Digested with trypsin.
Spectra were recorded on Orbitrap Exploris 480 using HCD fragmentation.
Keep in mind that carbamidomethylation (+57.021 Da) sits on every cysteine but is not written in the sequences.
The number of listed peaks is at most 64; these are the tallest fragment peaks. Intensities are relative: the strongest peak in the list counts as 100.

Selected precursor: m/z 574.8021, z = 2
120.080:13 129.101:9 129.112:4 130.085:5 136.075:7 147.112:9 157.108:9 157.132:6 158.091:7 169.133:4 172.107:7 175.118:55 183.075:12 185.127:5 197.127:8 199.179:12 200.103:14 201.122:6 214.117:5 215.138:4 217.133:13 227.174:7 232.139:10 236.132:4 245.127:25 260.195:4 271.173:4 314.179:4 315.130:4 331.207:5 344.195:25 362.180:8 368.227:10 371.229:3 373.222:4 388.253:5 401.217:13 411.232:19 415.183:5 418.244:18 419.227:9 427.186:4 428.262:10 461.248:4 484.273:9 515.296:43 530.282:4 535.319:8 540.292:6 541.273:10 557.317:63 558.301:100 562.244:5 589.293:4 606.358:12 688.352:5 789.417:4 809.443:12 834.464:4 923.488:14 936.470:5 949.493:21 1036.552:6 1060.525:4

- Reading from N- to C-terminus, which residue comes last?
  Residue: lysine (K).

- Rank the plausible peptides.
  AQDDIAFQLK (99%)

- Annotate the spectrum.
  - 147.11: y1 +K
- 260.20: y2 +L
- 388.25: y3 +Q
- 535.32: y4 +F
- 606.36: y5 +A
- 834.46: y7 +DI
- 949.49: y8 +D
- 200.10: b2 +AQ
- 315.13: b3 +D
- 129.10: y1-H2O
- 130.09: y1-NH3
- 371.23: y3-NH3
- 1060.53: y9-NH3
- 183.08: b2-NH3
- 172.11: a2
- 120.08: F immonium

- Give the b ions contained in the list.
  b2 and b3.

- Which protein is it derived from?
  ATP-dependent DNA helicase (rcq-5, Q19046), residues 348 to 357.

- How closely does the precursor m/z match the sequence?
  The calculated value is m/z 574.8009, and the resulting error is +2.0 ppm.